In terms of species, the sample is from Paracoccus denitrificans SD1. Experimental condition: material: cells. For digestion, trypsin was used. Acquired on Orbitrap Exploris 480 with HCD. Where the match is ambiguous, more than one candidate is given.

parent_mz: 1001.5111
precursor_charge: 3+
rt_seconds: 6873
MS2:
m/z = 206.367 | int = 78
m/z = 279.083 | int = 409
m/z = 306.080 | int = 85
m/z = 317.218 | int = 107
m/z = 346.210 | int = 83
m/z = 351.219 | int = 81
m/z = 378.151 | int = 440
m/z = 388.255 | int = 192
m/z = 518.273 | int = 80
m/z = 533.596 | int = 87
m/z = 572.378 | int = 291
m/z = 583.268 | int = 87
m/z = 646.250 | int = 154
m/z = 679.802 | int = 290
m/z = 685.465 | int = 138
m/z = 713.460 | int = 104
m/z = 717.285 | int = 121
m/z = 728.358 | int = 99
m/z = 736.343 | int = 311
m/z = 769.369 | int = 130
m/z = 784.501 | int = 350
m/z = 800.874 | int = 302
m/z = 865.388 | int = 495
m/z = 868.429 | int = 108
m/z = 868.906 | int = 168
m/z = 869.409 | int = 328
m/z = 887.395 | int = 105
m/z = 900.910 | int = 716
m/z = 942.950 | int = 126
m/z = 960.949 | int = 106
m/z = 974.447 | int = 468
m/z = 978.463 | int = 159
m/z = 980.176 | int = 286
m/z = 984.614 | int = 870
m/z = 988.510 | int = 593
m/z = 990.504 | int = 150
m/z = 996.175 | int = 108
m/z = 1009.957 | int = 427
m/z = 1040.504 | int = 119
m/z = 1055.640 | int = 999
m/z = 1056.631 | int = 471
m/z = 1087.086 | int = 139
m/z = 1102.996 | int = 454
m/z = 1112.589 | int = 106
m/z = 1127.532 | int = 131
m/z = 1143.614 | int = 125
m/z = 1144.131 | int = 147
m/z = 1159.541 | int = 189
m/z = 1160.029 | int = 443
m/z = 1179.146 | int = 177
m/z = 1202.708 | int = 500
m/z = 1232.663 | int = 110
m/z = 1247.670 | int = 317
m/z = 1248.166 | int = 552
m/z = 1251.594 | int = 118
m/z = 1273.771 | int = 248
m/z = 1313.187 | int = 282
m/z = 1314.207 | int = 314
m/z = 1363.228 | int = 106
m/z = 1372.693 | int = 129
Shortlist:
- MM[Oxidation]VMHAINREEIEEAFAGEIIALAGLK (prob. 0.55)
- M[Oxidation]MVMHAINREEIEEAFAGEIIALAGLK (prob. 0.40)
The peaks do not settle the modification site.
Source protein: Elongation factor G (fusA, A1B023) | Observed mass: 3001.511 Da
Assignments, assuming the first: b2 at 279.08 | y3 at 317.22 | b3 at 378.15 | y4 at 388.26 | y6 at 572.38 | b5 at 646.25 | b11 2+ at 679.80 | y7 at 685.47 | b6 at 717.29 | b12 2+ at 736.34 | b13 2+ at 800.87 | b14 2+ at 865.39 | b15 2+ at 900.91 | b16 2+ at 974.45 | precursor-CH4SO 3+ at 980.18 | y10 at 984.61 | b17 2+ at 1009.96 | y11 at 1055.64 | y20 2+ at 1087.09 | b19 2+ at 1103.00 | y21 2+ at 1143.61 | b20 2+ at 1159.54 | y22 2+ at 1179.15 | y12 at 1202.71 | y23 2+ at 1247.67 | y23 2+ iso1 at 1248.17 | b22 2+ at 1251.59 | y13 at 1273.77 | y24 2+ at 1313.19